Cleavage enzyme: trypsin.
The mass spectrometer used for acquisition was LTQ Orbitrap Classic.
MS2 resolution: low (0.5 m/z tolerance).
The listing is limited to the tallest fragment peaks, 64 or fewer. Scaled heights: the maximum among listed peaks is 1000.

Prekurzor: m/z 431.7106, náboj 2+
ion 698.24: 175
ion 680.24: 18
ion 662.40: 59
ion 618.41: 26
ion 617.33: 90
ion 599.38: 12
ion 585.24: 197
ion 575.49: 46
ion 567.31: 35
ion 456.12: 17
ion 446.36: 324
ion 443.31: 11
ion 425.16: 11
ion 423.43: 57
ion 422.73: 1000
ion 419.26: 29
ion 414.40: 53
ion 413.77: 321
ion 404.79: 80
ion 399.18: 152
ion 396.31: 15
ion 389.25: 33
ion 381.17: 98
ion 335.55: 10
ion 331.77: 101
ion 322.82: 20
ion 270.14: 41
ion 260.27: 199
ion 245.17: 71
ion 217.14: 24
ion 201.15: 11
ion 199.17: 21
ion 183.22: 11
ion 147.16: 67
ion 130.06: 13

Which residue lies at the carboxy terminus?
Lysine [K].

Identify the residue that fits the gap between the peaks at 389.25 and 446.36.
With a residue mass of 57.02, glycine (G) matches the gap of 57.11.

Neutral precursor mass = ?
861.407 Da, found by subtracting 1.00728 from the m/z and multiplying the difference by 2.

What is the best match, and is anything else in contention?
EASEGELK [almost certain, 99%]

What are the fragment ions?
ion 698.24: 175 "b7-H2O+"
ion 680.24: 18 "?"
ion 662.40: 59 "y6+"
ion 618.41: 26 "?"
ion 617.33: 90 "?"
ion 599.38: 12 "?"
ion 585.24: 197 "b6-H2O+"
ion 575.49: 46 "y5+"
ion 567.31: 35 "?"
ion 456.12: 17 "?"
ion 446.36: 324 "y4+"
ion 443.31: 11 "?"
ion 425.16: 11 "?"
ion 423.43: 57 "?"
ion 422.73: 1000 "precursor-H2O++"
ion 419.26: 29 "?"
ion 414.40: 53 "?"
ion 413.77: 321 "?"
ion 404.79: 80 "?"
ion 399.18: 152 "b4-H2O+"
ion 396.31: 15 "?"
ion 389.25: 33 "y3+"
ion 381.17: 98 "?"
ion 335.55: 10 "?"
ion 331.77: 101 "y6++"
ion 322.82: 20 "y6-H2O++"
ion 270.14: 41 "b3-H2O+"
ion 260.27: 199 "y2+"
ion 245.17: 71 "?"
ion 217.14: 24 "?"
ion 201.15: 11 "b2+"
ion 199.17: 21 "?"
ion 183.22: 11 "?"
ion 147.16: 67 "y1+"
ion 130.06: 13 "?"